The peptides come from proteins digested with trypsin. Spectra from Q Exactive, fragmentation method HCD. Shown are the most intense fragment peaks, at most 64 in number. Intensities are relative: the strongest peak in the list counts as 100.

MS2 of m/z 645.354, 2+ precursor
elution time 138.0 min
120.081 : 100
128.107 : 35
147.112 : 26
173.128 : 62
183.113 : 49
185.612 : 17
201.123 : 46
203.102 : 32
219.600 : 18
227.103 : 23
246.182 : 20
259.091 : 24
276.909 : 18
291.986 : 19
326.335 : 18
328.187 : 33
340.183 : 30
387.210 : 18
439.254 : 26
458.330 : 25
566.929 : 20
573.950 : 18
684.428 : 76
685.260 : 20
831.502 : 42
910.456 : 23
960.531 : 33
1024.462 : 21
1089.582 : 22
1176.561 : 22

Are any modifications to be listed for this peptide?
No.

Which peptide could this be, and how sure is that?
VTEEFPELVVK
Probability: 0.99
Other candidates: nothing close

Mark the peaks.
Imm-F	120.081
y1	147.112
a2	173.128
b2-H2O	183.113
b2	201.123
internal-PE	227.103
y2	246.182
internal-EE	259.091
internal-PEL	340.183
internal-PELV	439.254
y4	458.330
y6	684.428
y7	831.502
y8	960.531
y9	1089.582

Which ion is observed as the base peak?
The ion Imm-F gives the peak at m/z 120.081; it corresponds to the immonium ion of phenylalanine.

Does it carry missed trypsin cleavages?
The peptide contains none.